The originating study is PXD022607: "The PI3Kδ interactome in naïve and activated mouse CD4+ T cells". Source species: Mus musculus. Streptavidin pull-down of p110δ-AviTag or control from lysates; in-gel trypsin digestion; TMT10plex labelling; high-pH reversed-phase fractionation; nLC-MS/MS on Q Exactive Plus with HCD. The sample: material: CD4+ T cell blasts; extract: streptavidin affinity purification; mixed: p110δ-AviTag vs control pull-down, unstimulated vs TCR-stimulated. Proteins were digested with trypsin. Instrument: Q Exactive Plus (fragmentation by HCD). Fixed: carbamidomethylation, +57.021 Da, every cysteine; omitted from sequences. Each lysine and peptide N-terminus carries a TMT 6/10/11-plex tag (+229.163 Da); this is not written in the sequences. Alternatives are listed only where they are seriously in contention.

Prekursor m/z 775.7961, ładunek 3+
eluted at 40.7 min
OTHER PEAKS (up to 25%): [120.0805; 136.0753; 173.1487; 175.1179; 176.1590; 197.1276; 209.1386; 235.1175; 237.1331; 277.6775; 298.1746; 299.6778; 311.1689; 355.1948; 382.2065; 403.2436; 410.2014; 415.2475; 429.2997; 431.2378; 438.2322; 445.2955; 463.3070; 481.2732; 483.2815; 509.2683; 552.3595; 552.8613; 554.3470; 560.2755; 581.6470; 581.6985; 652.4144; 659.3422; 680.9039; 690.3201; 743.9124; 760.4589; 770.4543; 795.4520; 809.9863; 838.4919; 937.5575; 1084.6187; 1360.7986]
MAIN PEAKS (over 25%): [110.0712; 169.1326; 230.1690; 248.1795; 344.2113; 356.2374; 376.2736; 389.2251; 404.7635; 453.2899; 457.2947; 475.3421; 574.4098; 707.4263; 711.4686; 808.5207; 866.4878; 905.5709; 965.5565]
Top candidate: NLPPSGAVPVTGTPPHVVK
Confidence in the match: fairly high
Mods: only the fixed ones | Chemical formula: C101[13C]8H179N25[15N]2O28 | Precursor error: +1.8 ppm | Explained intensity: 76% | Protein's organism: Mus musculus | Residues whose order the peaks leave open: P4-G6, P9-T13
Marked peaks: 230.17 (whole tag) | 457.29 (b2) | 453.29 (y6^2) | 376.27 (y1) | 344.21 (b1) | 866.49 (b7) | 475.34 (y2) | 965.56 (b8) | 905.57 (y6) | 110.07 (imm. H) | 356.24 (y4^2) | 574.41 (y3) | 808.52 (y5) | 711.47 (y4) | 404.76 (y5^2) | 169.13 (int(VP-CO)) | 429.30 (a2) | 197.13 (int(VP)) | 235.12 (int(PH)) | 509.27 (int(PPSGAV)) | 795.45 (b6) | 410.20 (int(PPSGA)) | 554.35 (b3) | 209.14 (int(HV-CO)) | 838.49 (a7) | 237.13 (int(HV)) | 298.17 (int(PVT)) | 431.24 (int(PPHV)) | 937.56 (a8) | 1360.80 (y11) | 355.19 (int(PVTG)) | 680.90 (y11^2)